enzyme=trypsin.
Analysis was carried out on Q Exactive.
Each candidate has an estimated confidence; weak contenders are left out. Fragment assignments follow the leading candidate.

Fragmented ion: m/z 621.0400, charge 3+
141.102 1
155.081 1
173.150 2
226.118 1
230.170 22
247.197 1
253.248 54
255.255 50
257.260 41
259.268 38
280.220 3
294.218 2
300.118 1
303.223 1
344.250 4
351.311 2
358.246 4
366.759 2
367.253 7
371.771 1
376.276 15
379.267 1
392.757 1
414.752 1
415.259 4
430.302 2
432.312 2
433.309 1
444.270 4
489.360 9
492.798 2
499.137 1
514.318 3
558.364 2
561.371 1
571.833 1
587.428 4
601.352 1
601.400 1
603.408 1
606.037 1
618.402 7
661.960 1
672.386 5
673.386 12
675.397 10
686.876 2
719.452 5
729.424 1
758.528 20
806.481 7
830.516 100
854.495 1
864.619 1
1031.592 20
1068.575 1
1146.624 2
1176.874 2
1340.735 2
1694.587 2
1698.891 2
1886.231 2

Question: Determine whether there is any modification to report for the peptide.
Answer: Yes, the peptide bears a TMT 6/10/11-plex tag on the N-terminus, a TMT 6/10/11-plex tag on K1, deamidation on N3 and a TMT 6/10/11-plex tag on K11.

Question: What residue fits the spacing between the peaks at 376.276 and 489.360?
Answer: The observed gap, 113.084, agrees with the residue mass of leucine or isoleucine (L/I), 113.084.

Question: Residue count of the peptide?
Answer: It contains 11 residues.

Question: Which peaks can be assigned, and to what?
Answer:
376.276  y1
489.360  y2
618.402  y3
719.452  y4
806.481  y5
1031.592  y8
1146.624  y9
587.428  b1
294.218  b1(2+)
358.246  b2(2+)
830.516  b3
444.270  b4(2+)
492.798  b5(2+)
571.833  b7(2+)
686.876  b9(2+)
226.118  internal-GPA
230.170  whole tag

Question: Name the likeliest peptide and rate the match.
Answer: (+229.16)-K(+229.16)QN(+0.98)GPASTEIK(+229.16)
ID confidence: 0.99
Next best: none

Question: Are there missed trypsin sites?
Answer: No cut occurred after K1, so the count is 1.

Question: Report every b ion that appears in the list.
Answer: b1, b2, b3, b4, b5, b7 and b9.